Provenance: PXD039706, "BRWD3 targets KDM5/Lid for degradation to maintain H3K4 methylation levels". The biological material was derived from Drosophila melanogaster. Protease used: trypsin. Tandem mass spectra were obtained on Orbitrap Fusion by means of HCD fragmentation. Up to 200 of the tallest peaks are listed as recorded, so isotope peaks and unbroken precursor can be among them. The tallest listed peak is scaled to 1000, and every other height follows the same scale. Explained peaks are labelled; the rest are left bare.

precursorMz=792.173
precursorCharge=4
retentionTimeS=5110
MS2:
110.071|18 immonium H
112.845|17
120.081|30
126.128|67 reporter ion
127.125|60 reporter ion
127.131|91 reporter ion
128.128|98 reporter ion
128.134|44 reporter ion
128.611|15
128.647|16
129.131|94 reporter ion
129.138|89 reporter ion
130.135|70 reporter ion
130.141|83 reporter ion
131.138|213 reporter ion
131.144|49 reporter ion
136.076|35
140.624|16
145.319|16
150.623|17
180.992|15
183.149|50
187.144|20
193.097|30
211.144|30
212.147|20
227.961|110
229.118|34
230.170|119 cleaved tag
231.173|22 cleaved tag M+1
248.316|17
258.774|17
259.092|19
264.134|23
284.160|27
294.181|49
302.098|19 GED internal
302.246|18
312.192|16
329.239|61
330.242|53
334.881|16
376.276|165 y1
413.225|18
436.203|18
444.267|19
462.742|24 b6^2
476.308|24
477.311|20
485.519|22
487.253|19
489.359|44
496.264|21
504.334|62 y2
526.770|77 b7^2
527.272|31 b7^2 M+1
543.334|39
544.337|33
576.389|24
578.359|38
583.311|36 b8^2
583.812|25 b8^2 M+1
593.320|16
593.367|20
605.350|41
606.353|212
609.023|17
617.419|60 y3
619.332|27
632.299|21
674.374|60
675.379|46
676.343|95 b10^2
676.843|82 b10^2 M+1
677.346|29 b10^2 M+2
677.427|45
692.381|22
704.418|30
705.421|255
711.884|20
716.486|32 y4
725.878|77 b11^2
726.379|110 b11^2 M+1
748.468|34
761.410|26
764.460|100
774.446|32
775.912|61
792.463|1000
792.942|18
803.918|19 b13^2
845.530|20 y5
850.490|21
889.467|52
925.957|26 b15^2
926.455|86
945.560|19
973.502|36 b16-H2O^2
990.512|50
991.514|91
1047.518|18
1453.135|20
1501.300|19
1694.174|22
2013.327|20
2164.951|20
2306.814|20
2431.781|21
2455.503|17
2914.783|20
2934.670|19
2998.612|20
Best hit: DK[TMT6plex]ENHAQIADVVGEDLEEVEVLQK[TMT6plex] [99%]
Calculated monoisotopic mass: 3164.6607 Da | Matched intensity: 36% | Bonds covered: 12 of 23 | Source protein: Spectrin alpha chain (alpha-Spec, P13395) | Location: 1091-1114 | Taxon: Drosophila melanogaster | Order taken from the database: D1-A6, A9-D10, V12-G13, E14-D15, L16-V19